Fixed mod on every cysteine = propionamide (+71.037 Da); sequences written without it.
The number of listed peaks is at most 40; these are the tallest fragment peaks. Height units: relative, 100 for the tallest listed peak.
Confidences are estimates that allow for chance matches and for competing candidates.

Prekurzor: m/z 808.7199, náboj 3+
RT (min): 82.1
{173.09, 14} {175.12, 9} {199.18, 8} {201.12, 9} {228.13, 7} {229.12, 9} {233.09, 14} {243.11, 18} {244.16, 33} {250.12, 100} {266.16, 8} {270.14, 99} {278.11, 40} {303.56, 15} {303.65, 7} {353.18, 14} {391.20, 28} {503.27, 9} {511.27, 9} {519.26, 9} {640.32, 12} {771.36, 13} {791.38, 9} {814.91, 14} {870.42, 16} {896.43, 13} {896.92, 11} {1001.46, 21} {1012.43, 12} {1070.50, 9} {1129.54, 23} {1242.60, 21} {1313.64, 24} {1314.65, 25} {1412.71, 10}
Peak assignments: y2 at 244.16, y4 at 503.27, y5 at 640.32, y6 at 771.36, y7 at 870.42, y8 at 1001.46, y9 at 1129.54, y10 at 1242.60, y11 at 1313.64, y12 at 1412.71, y14²⁺ at 814.91, y15²⁺ at 896.43, b2 at 278.11, b3 at 391.20, b8 at 1012.43, a2 at 250.12, internal-EV-CO at 201.12, internal-IN at 228.13, internal-EV at 229.12, internal-NQ at 243.11, internal-YINQ at 519.26, y11+i at 1314.65
Peptide call: NYINQYSEVAIQMVMHMQPK [near certain]
Calculated mass: 2423.1436 Da
Mass error: -2.4 ppm
Explained intensity: 67%
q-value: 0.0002
Residues the ladder does not order: N1-Y2, N4-Q5, S7-E8, M17-Q18, P19-K20

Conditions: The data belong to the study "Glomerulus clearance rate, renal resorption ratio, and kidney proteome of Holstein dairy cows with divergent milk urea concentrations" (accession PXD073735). Source organism: Bos taurus. Conditions of this sample: strain: German Holstein; material: kidney cortex and medulla; medium: total mixed ration, 15% crude protein. Digest: trypsin. The peptides were measured on Q Exactive HF.